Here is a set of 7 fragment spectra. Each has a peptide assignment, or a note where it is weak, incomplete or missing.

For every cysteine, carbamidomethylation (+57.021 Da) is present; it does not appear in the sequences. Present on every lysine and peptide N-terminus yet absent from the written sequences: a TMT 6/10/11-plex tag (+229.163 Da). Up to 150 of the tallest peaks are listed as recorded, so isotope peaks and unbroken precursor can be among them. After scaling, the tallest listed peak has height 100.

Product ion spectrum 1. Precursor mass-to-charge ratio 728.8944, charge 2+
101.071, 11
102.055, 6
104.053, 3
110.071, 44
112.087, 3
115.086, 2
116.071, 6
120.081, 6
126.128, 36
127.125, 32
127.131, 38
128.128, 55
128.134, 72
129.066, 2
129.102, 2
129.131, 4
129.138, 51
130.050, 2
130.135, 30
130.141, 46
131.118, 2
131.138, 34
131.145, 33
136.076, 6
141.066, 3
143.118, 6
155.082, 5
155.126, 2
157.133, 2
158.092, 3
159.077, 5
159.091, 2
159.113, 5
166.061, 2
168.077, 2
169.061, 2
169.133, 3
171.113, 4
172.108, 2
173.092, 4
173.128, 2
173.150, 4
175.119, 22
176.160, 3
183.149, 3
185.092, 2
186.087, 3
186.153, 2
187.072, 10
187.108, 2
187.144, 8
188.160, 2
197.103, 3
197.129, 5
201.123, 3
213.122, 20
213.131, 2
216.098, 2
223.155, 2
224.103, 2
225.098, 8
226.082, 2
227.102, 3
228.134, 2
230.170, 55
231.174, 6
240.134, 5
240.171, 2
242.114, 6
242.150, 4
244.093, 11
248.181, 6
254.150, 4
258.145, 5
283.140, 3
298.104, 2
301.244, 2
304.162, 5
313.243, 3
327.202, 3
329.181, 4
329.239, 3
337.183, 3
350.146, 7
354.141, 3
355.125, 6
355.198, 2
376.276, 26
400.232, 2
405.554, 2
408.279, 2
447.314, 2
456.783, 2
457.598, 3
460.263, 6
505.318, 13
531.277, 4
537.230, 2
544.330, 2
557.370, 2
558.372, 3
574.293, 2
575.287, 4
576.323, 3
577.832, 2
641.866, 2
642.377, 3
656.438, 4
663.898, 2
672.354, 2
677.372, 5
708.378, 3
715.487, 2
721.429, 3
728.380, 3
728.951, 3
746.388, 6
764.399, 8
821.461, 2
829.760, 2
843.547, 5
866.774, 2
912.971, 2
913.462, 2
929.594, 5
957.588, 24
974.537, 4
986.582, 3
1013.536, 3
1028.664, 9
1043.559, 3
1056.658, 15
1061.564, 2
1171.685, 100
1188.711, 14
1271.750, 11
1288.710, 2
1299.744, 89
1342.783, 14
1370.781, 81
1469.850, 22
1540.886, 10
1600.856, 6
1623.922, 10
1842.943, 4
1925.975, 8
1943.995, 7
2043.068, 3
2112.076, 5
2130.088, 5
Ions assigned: none made
Candidate: no peptide assigned
Observed mass: 1455.774 Da

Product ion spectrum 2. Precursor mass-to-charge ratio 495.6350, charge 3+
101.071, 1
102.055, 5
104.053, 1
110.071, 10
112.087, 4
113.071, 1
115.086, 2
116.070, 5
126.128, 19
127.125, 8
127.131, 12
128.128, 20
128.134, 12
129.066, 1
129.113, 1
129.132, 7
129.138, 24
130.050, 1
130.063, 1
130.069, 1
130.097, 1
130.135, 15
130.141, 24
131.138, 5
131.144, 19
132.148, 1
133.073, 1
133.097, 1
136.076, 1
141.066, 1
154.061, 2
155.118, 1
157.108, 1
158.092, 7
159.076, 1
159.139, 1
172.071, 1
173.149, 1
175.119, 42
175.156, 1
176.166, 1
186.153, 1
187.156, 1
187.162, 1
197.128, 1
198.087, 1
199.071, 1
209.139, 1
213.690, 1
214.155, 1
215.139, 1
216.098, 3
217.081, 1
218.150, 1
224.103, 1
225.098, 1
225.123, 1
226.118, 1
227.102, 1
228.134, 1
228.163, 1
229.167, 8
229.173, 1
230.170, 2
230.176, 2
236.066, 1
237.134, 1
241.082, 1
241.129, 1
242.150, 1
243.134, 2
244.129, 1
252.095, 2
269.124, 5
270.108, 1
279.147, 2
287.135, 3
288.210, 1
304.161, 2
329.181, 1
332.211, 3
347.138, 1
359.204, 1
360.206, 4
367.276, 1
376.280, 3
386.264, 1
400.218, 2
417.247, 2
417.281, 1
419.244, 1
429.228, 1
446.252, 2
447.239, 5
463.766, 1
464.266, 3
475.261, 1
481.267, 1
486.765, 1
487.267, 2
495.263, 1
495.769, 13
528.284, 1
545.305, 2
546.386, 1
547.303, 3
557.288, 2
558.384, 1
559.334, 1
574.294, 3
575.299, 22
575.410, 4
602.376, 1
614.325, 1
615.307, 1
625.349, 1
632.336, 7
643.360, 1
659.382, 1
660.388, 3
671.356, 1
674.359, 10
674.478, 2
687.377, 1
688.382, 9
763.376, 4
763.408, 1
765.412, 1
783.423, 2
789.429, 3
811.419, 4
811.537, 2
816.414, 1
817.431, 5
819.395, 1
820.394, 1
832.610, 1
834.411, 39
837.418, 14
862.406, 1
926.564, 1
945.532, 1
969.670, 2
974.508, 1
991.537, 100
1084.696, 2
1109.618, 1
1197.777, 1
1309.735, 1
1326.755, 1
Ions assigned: none made
Candidate: no peptide assigned
Observed mass: 1483.883 Da

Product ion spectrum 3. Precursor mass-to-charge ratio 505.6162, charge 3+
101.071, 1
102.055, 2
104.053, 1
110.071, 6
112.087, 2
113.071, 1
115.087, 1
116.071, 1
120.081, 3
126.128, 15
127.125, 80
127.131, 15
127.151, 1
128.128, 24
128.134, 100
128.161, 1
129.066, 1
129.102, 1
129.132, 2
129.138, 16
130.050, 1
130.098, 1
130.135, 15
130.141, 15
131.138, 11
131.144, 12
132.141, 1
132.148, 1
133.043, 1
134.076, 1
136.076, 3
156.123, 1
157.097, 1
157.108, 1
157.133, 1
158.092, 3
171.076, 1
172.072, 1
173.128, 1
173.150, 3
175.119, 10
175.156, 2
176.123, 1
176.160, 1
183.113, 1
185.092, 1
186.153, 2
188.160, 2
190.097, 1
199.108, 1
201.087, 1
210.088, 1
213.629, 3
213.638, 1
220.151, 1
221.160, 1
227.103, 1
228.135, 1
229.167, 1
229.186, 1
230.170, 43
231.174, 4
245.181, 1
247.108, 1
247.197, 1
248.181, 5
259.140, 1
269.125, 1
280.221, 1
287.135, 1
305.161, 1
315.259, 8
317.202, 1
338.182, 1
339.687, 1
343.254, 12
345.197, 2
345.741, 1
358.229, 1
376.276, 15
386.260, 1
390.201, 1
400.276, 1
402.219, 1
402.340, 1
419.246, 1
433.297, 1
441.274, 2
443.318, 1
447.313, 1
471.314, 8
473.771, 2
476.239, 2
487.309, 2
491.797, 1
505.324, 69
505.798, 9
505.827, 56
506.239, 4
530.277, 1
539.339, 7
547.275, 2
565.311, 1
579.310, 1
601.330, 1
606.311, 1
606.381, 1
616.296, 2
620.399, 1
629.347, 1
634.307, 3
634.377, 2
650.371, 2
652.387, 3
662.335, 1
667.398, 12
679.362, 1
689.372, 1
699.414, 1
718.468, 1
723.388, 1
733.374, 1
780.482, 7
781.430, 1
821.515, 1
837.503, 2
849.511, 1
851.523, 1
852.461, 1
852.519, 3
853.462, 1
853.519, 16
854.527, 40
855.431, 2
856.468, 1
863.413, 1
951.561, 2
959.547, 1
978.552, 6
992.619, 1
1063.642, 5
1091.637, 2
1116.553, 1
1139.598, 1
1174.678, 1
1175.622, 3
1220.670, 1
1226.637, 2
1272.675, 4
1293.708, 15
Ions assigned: none made
Candidate: not identified
Observed mass: 1513.827 Da

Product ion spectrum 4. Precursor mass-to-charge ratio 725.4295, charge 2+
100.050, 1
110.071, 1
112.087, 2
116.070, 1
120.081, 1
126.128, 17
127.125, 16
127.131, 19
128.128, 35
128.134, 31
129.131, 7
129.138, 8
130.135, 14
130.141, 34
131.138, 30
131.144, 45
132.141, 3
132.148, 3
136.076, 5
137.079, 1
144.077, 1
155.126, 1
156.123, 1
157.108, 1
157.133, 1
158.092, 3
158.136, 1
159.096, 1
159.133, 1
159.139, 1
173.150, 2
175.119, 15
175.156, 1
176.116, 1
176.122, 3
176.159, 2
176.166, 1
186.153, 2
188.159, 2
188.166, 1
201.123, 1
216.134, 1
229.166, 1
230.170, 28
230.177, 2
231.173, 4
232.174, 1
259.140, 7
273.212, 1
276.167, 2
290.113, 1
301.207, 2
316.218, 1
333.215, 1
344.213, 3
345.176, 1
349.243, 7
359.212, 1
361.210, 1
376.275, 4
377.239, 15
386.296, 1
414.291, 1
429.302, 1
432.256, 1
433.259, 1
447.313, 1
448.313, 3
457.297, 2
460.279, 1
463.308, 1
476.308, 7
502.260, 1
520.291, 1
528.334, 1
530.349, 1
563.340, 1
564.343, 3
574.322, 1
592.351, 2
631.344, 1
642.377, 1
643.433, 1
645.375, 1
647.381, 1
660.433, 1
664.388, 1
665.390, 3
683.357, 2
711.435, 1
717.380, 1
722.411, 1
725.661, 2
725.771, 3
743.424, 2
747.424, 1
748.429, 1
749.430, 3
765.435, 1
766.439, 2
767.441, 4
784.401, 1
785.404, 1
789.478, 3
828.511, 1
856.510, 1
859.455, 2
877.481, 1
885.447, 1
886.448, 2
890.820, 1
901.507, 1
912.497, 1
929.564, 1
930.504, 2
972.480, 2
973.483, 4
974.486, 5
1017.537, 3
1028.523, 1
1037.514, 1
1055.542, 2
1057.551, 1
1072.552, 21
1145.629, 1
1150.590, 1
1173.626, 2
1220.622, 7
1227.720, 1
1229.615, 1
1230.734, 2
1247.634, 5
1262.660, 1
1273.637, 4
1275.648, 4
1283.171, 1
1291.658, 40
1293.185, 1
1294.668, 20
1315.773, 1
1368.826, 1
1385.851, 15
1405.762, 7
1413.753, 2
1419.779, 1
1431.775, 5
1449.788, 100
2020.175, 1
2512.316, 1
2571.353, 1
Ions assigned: 126.128 reporter; 127.125 reporter; 127.131 reporter; 128.128 reporter; 128.134 reporter; 129.131 reporter; 129.138 reporter; 130.135 reporter; 130.141 reporter; 131.138 reporter; 131.144 reporter; 132.141 reporter+i; 132.148 reporter+i; 230.170 cleaved tag; 231.173 cleaved tag+i; 316.218 a1; 344.213 b1; 376.275 y1; 429.302 a2; 447.313 y2; 457.297 b2; 528.334 b3; 530.349 y3-CH4SO; 642.377 b4; 643.433 y4-CH4SO; 743.424 b5; 828.511 a6; 856.510 b6; 929.564 y7-CH4SO; 1057.551 b8-NH3
Candidate: NIANTLM(ox)AK
Reliability: 65%
Alternative assignments: something unlisted, probability 35%
Observed mass: 1448.844 Da

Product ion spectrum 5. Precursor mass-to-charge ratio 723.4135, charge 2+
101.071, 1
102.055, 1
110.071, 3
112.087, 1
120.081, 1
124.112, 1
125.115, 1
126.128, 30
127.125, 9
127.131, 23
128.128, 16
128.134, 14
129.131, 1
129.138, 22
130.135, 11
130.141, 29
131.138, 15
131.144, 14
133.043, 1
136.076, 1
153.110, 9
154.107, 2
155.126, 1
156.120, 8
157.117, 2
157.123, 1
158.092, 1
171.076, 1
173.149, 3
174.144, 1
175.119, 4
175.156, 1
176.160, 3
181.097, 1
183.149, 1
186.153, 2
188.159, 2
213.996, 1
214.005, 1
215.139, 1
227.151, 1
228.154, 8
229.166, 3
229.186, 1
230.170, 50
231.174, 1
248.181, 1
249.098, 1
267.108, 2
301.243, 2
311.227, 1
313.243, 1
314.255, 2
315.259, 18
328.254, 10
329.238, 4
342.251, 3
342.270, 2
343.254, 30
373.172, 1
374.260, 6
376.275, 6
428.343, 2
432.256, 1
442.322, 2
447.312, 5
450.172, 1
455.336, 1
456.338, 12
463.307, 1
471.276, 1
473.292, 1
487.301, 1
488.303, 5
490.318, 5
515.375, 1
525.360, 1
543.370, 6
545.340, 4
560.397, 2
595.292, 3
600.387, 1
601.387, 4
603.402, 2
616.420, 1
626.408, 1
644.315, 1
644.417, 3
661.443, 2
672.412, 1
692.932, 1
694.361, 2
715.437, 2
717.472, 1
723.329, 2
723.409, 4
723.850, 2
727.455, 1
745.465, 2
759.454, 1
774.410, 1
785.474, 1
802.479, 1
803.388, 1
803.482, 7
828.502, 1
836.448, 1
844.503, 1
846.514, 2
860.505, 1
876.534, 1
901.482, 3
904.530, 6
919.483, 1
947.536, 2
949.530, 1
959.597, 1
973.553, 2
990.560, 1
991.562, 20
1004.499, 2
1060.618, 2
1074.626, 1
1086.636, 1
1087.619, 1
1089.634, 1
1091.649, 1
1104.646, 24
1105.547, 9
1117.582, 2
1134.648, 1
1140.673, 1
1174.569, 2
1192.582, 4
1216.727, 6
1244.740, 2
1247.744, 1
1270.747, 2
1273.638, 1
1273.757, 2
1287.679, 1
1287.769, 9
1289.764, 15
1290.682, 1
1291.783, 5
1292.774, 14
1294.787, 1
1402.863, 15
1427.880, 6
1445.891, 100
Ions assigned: 102.055 imm(E); 112.087 imm(R-NH3); 126.128 reporter; 127.125 reporter; 127.131 reporter; 128.128 reporter; 128.134 reporter; 129.131 reporter; 129.138 reporter; 130.135 reporter; 130.141 reporter; 131.138 reporter; 131.144 reporter; 158.092 y1-NH3; 175.119 y1; 230.170 cleaved tag; 231.174 cleaved tag+i; 301.243 a1; 329.238 b1; 432.256 y4; 442.322 b2; 515.375 a3; 525.360 b3-H2O; 543.370 b3; 545.340 y5; 644.417 a4; 672.412 b4; 723.409 parent(2+); 774.410 y7; 901.482 b6; 1004.499 y9; 1117.582 y10
Candidate: VITENDISGIR
Reliability: 60%
Alternative assignments: something unlisted, probability 40%
Observed mass: 1444.812 Da

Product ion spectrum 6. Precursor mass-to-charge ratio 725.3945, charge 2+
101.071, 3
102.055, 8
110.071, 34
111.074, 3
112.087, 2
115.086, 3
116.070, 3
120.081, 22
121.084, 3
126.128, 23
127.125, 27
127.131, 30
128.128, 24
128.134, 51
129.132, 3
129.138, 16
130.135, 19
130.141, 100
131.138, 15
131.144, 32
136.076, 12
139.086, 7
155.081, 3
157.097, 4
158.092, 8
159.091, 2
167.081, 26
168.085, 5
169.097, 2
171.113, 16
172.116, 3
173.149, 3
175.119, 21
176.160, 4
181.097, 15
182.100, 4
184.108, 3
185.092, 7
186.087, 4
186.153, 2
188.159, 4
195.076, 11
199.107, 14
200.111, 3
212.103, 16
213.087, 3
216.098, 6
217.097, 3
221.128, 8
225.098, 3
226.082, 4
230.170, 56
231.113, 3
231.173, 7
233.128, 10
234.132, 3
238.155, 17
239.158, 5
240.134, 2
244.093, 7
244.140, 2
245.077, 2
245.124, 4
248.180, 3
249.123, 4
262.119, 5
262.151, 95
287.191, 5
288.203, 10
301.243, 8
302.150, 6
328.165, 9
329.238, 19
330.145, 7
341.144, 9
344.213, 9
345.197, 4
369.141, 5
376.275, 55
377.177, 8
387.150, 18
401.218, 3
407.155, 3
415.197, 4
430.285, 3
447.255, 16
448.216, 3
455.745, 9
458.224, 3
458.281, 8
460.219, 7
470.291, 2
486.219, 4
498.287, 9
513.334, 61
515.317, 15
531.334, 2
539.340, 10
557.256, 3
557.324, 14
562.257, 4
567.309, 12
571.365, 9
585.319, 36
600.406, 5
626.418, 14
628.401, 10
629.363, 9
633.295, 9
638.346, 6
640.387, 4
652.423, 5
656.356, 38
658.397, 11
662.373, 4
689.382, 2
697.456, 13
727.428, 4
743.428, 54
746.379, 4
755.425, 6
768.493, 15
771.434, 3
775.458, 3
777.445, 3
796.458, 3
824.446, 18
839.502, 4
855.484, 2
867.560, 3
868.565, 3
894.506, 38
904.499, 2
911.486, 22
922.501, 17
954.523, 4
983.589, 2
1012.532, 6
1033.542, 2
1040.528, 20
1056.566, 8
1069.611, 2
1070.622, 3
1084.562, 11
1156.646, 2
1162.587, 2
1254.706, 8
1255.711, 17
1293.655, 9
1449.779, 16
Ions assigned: none made
Candidate: no reliable match
Observed mass: 1448.774 Da

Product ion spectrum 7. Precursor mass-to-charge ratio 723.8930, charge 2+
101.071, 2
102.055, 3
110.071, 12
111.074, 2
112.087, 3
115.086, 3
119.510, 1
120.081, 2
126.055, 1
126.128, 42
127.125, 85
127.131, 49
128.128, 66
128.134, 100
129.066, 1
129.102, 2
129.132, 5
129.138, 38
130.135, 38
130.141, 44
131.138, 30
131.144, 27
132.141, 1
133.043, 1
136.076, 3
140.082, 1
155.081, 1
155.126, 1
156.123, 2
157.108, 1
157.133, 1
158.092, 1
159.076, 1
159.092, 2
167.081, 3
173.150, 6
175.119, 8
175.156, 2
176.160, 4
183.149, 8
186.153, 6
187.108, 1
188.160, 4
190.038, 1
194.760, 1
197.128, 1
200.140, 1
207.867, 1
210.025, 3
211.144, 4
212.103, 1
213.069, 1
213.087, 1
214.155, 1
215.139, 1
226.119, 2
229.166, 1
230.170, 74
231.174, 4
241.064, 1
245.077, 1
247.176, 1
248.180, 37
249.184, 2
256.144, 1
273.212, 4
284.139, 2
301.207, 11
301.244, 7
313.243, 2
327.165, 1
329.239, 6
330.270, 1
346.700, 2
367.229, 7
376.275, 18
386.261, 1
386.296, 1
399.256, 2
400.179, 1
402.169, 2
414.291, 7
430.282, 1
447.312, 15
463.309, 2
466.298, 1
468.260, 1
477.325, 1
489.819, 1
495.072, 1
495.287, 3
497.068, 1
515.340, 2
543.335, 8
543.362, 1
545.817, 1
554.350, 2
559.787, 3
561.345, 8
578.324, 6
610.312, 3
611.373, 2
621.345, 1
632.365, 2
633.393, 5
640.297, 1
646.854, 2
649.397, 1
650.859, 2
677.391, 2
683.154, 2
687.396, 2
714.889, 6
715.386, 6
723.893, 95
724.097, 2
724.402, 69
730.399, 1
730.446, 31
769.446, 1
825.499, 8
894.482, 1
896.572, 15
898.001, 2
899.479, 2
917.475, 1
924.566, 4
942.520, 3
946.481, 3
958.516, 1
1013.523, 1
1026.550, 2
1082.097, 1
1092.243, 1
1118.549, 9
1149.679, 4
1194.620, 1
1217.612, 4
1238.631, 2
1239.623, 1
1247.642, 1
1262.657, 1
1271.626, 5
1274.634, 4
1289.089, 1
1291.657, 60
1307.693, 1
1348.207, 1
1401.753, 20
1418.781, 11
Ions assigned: none made
Candidate: not identified
Observed mass: 1445.771 Da

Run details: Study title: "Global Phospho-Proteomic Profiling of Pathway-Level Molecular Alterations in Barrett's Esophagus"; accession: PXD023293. The sample comes from Homo sapiens. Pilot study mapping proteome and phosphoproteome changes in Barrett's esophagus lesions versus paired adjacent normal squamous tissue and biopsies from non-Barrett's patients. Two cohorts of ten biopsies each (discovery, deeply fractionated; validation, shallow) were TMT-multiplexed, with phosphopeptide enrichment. Digestion protease: trypsin. Instrument: Q Exactive HF-X. Fragment m/z values are singly charged equivalents where a charge could be assigned, and as recorded otherwise.